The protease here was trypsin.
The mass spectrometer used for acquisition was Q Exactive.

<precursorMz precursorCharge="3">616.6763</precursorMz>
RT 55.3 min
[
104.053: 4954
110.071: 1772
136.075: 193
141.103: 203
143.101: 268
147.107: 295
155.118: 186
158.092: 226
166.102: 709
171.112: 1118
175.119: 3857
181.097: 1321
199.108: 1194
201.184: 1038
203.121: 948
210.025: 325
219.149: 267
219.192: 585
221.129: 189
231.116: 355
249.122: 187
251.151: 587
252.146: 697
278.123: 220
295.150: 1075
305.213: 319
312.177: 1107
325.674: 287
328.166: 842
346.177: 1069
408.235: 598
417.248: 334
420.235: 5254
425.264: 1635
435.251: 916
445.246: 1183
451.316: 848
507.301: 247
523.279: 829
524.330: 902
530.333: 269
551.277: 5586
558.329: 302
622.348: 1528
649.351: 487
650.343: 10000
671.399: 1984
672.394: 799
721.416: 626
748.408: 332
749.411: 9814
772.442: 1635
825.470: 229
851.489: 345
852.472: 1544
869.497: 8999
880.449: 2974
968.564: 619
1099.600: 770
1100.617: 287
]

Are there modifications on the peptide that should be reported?
Yes. To be listed: an iTRAQ 8-plex tag on the N-terminus.

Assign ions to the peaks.
650.343 (b(3)), 749.411 (b(4)), 869.497 (y(7)), 551.277 (b(2)), 420.235 (b(1)), 104.053 (M immonium), 175.119 (y(1)), 880.449 (b(5)), 671.399 (y(5)), 110.071 (H immonium), 425.264 (y(3)), 772.442 (y(6)), 852.472 (y(7)-NH3), 622.348 (a(3)), 181.097 (int. PT-H2O), 199.108 (int. PT), 445.246 (int. VPTF), 171.112 (int. PT-CO), 312.177 (y(2)), 295.150 (y(2)-NH3), 346.177 (int. PTF), 203.121 (int. MV-CO), 435.251 (y(7)++), 524.330 (y(4)), 328.166 (int. MVP), 523.279 (a(2)), 1099.600 (y(9)), 721.416 (a(4)), 968.564 (y(8)), 408.235 (y(3)-NH3), 251.151 (int. LH), 231.116 (int. MV), 851.489 (y(7)-H2O), 305.213 (whole tag), 558.329 (int. PTFVL), 507.301 (y(4)-NH3), 158.092 (y(1)-NH3), 221.129 (int. TF-CO), 249.122 (int. TF)

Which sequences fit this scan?
[iTRAQ8plex]-DMVVMVPTFVLHR
Certainty: 99%

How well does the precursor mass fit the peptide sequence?
From the calculated m/z, 616.6774, an error of -1.8 ppm follows.

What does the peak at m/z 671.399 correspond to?
The annotation at m/z 671.399 is y(5), which stands for the last 5 residues (FVLHR), charge 1+.